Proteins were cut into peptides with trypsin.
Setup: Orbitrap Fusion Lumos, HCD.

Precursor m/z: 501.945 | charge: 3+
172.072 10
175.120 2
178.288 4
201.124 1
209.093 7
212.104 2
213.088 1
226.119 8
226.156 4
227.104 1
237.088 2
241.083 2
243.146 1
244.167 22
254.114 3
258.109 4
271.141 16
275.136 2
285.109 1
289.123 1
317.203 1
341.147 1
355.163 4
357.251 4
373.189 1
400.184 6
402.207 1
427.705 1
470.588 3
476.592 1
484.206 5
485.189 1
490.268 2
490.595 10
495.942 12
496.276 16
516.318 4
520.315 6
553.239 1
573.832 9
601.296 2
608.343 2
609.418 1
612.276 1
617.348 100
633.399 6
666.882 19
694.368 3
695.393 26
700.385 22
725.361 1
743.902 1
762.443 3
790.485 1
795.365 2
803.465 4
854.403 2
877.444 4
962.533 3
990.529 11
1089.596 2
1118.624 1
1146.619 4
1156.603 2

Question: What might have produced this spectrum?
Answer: NGVSDRLELYLPK (prob. 99%)

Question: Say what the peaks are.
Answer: 244.17 -> y2 +PK | 357.25 -> y3 +L | 520.32 -> y4 +Y | 633.40 -> y5 +L | 317.20 -> y5^2 | 762.44 -> y6 +E | 516.32 -> y8^2 +RL | 573.83 -> y9^2 +D | 617.35 -> y10^2 +S | 666.88 -> y11^2 +V | 695.39 -> y12^2 +G | 172.07 -> b2 +NG | 271.14 -> b3 +V | 226.16 -> y2-18 | 608.34 -> y10-18^2 | 254.11 -> b3-17 | 341.15 -> b4-17 | 612.28 -> b6-17 | 725.36 -> b7-17 | 854.40 -> b8-17 | 427.71 -> b8-17^2 | 243.15 -> a3 | 495.94 -> p-18^3 | 496.28 -> p-17^3